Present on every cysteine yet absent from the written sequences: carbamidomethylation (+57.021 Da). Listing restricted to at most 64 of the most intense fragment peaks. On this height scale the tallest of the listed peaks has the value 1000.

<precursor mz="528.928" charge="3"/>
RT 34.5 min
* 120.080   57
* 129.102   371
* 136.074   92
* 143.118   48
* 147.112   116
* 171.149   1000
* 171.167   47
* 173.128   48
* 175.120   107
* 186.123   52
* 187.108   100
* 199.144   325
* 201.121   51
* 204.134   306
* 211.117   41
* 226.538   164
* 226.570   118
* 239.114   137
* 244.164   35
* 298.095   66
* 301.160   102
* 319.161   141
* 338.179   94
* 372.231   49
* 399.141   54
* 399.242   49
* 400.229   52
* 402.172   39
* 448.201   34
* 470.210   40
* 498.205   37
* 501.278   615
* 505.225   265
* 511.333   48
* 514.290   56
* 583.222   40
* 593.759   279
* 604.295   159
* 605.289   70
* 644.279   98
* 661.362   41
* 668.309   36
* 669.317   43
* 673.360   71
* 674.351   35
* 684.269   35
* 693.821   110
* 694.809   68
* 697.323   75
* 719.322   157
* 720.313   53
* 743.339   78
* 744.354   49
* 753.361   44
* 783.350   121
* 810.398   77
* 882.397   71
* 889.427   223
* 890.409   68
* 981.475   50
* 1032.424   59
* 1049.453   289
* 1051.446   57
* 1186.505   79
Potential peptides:
* VVVTHCGIDVGEDGK (0.99)
Formula: C66H109N19O24S
Calculated mass: 1583.7614 Da
Cleavages seen: 13 of 14
Species: Fervidobacterium pennivorans
Neutral mass: 1583.762 Da
Order not fixed by the main ion series: none
Peaks accounted for:
mz,ion
129.102,y1-H2O
147.112,y1
171.149,a2
173.128,int VT-CO
186.123,y2-H2O
187.108,y2-NH3
199.144,b2
201.121,int VT
204.134,y2
211.117,int TH-CO
239.114,int TH
298.095,int HC
319.161,y3
338.179,int VTH
399.141,int THC
448.201,y4
505.225,y5
593.759,y11 2+
604.295,y6
644.279,y12 2+
693.821,y13 2+
719.322,y7
753.361,b7
889.427,y9
981.475,b9
1032.424,y10-NH3
1049.453,y10
1186.505,y11

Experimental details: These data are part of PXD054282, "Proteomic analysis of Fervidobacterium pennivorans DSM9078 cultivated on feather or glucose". The sample analysed here came from Fervidobacterium pennivorans DSM 9078. Conditions of this sample: strain: DSM 9078; genome: CP003260. The peptides result from digestion with trypsin. The mass spectrometer used for acquisition was Orbitrap Exploris 480.